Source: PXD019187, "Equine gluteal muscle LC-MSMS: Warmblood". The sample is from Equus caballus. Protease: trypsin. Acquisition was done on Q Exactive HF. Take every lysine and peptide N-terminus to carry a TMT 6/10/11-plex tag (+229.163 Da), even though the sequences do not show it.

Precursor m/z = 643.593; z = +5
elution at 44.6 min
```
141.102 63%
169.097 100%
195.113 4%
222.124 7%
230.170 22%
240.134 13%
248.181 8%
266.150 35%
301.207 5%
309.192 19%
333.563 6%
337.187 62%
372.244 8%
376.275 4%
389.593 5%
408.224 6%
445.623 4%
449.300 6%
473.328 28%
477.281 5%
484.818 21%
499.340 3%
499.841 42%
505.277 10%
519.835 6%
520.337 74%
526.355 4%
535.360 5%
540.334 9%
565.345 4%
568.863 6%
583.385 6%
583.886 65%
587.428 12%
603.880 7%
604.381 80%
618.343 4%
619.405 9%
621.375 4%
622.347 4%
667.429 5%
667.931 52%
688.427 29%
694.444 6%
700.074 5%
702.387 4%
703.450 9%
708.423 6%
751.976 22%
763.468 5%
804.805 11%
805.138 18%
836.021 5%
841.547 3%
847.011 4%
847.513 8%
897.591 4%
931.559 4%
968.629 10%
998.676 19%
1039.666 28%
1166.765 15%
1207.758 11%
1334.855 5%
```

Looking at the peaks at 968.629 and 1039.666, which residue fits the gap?
The two peaks differ by 71.037; this matches alanine (A), residue mass 71.037.

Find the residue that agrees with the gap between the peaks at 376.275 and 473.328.
Spacing 97.053 -> proline (P), residue mass 97.053.

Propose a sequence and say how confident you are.
KPAAAAAPAPAPAPAPAPAPAPAKPK
How sure: 99%

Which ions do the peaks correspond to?
141.10 is internal PA-CO, 169.10 is internal PA, 230.17 is cleaved tag, 240.13 is internal PAA, 266.15 is internal PAP, 333.56 is y5(3+), 337.19 is internal APAP, 376.28 is y1, 389.59 is y7(3+), 445.62 is y9(3+), 449.30 is b5(2+), 473.33 is y2, 484.82 is b6(2+), 499.84 is y5(2+), 505.28 is internal PAPAPA, 520.34 is b7(2+), 526.36 is internal PAK, 535.36 is y6(2+), 568.86 is b8(2+), 583.89 is y7(2+), 587.43 is b1, 604.38 is b9(2+), 619.41 is y8(2+), 667.93 is y9(2+), 688.43 is b11(2+), 694.44 is internal PAPAK, 703.45 is y10(2+), 751.98 is y11(2+), 763.47 is b13-H2O(2+), 836.02 is y13(2+), 847.51 is b15-H2O(2+), 897.59 is b5, 931.56 is b17-H2O(2+), 968.63 is b6, 998.68 is y5, 1039.67 is b7, 1166.77 is y7, 1207.76 is b9, 1334.86 is y9